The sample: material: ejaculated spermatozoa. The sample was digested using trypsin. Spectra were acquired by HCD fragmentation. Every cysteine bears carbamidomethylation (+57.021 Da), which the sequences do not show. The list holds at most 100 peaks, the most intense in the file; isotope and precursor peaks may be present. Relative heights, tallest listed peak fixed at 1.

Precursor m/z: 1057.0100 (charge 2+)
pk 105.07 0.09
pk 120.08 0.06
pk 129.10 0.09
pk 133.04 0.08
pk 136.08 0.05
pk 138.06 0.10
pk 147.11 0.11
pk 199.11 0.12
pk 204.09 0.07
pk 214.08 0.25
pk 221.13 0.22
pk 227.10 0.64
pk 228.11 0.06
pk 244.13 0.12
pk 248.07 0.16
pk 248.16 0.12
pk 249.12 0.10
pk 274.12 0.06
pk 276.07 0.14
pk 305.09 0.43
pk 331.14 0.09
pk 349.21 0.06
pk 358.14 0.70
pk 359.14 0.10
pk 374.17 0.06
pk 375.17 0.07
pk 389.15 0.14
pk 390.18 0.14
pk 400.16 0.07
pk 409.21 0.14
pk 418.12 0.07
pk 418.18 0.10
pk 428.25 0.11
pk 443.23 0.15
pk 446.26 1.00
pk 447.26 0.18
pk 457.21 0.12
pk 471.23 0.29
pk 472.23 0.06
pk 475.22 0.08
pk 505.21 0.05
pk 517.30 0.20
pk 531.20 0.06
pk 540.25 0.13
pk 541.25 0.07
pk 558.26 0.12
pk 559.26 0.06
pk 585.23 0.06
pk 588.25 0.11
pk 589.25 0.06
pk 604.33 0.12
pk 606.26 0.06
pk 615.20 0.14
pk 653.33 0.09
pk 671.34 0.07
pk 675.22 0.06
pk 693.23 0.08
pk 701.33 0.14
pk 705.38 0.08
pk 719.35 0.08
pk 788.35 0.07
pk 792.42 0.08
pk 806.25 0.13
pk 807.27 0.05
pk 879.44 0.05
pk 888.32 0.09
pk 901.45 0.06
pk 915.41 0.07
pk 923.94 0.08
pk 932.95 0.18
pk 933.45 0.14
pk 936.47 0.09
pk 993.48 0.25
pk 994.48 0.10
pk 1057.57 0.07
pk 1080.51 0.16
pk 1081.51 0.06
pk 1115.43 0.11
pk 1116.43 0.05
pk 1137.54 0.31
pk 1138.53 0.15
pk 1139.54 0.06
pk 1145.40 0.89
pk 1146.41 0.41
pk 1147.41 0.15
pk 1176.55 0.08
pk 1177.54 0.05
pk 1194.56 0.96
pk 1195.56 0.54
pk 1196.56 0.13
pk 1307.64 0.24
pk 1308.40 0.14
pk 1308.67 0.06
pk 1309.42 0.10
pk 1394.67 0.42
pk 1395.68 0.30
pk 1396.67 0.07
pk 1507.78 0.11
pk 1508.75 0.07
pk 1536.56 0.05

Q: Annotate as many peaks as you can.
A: 446.26 y4 | 1194.56 y14 | 358.14 PEM internal | 227.10 PE internal | 1195.56 y14 13C | 1394.67 y16 | 1137.54 y13 | 1395.68 y16 13C | 471.23 PEML internal | 993.48 y11 | 1307.64 y15 | 221.13 a2 | 517.30 y5 | 447.26 y4 13C | 932.95 y20^2 | 1080.51 y12 | 701.33 b6-H2O | 933.45 y20^2 13C | 1196.56 y14 13C2 | 199.11 PT internal | 604.33 y6 | 248.16 y2 | 457.21 b4-H2O | 558.26 PEMLS internal | 147.11 y1 | 588.25 b5-H2O | 428.25 y4-H2O | 1507.78 y17 | 359.14 PEM internal 13C | 249.12 b2 | 994.48 y11 13C | 129.10 y1-H2O | 936.47 y10 | 705.38 y7 | 719.35 b6 | 792.42 y8 | 475.22 b4 | 923.94 y20-H2O^2 | 1176.55 y14-H2O | 788.35 b7-H2O | 1396.67 y16 13C2 | 671.34 PEMLSL internal | 1081.51 y12 13C | 472.23 PEML internal 13C | 228.11 PE internal 13C | 120.08 imm F | 606.26 b5 | 589.25 b5-H2O 13C | 349.21 y3 | 901.45 b8-H2O | 374.17 FPE internal | 1177.54 b12 | 505.21 FPEM internal | 879.44 y9

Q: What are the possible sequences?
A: {"TFPEMLSLGGSGGSSTSAPTTK": 0.99}

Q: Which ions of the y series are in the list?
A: y1, y2, y3, y4, y5, y6, y7, y8, y9, y10, y11, y12, y13, y14, y15, y16, y17 and y20.

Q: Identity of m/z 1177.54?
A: Peak m/z 1177.54 -> b12: the first 12 residues (TFPEMLSLGGSG), charge 1+.

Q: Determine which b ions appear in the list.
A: b2, b4, b5, b6 and b12.